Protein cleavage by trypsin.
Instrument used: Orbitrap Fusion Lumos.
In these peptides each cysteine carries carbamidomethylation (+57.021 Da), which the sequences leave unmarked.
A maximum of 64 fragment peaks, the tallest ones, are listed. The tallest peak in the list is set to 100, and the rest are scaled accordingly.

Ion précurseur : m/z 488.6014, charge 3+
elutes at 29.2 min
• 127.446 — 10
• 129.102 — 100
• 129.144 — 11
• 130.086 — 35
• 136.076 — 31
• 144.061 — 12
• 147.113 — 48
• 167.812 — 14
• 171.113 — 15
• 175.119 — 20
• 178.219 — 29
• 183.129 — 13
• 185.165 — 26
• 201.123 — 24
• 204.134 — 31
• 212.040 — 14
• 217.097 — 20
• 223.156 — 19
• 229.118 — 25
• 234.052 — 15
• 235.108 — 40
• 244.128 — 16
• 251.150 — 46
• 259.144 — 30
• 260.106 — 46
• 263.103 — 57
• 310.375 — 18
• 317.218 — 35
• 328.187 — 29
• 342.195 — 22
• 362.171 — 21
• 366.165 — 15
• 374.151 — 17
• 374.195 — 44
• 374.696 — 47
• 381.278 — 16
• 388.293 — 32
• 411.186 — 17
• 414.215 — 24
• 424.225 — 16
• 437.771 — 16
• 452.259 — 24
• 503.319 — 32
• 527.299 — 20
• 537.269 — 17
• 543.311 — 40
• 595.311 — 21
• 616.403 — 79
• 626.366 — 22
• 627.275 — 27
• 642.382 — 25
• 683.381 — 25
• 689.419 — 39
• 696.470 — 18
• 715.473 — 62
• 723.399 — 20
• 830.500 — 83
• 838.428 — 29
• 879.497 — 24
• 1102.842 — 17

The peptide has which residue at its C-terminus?
Lysine, i.e. K.

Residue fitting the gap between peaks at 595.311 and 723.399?
The separation is 128.088, consistent with lysine (K) at residue mass 128.095.

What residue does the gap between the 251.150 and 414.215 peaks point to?
The difference is 163.065, which corresponds to tyrosine (Y), residue mass 163.063.

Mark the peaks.
129.102 -> y1-H2O, 147.113 -> y1, 251.150 -> b2, 317.218 -> y3, 130.086 -> y1-NH3, 136.076 -> Y immonium, 204.134 -> y2, 328.187 -> internal LVD, 838.428 -> y7, 414.215 -> b3, 626.366 -> b5, 595.311 -> y5, 723.399 -> y6, 527.299 -> b4, 223.156 -> a2

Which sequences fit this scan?
HLYLVDKYDIGK 99%